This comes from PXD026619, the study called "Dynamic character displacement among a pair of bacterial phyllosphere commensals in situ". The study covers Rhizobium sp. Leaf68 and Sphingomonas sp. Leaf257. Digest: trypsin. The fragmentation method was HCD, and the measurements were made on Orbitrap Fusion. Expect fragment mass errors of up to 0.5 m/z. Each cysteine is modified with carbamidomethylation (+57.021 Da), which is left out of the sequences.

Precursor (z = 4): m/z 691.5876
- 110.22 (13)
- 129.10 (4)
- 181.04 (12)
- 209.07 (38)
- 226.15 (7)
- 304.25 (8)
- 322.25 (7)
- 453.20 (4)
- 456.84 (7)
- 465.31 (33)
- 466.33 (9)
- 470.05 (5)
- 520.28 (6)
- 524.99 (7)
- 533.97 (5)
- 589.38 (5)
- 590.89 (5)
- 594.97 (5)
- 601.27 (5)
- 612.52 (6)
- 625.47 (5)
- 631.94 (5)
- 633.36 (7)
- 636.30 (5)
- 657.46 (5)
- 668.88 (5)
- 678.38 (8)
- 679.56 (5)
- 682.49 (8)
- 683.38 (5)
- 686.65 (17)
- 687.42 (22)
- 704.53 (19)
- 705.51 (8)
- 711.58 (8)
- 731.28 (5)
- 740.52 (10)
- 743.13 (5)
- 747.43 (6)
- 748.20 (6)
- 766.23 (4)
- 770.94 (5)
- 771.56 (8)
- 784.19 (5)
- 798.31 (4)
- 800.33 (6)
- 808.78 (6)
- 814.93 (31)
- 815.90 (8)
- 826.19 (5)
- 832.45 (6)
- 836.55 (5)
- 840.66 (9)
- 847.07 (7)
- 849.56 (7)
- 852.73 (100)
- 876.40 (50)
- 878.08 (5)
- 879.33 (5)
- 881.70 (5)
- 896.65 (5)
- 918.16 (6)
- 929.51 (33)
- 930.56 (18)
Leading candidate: HALMATGGRDGLVEAMSHPQALGQCR
Posterior probability: 99%
Modifications: only the fixed ones
Calculated mass: 2762.3163 Da
Mass error: +1.8 ppm
Explained intensity: 63%
Bonds covered: 13 of 25
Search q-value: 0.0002
Protein: prephenate dehydratase (N4G62_16040, A0ABU5LV01)
Residues: 107-132
Order not fixed by the main ion series: A5-T6, G8-E14, M16-H18, G23-R26
Peak annotations: 110.22 is immonium H; 181.04 is a2; 209.07 is b2; 304.25 is b3-H2O; 322.25 is b3; 453.20 is b4; 465.31 is y8^2; 520.28 is y4; 625.47 is b6; 633.36 is y5; 678.38 is y12^2; 682.49 is b7; 704.53 is y6; 705.51 is y6 iso1; 740.52 is b15^2; 814.93 is y23^3; 832.45 is y7; 840.66 is b17-H2O^2 or y15-NH3^2; 852.73 is y24^3; 876.40 is y25^3; 918.16 is b18^2; 929.51 is y8; 930.56 is y8 iso1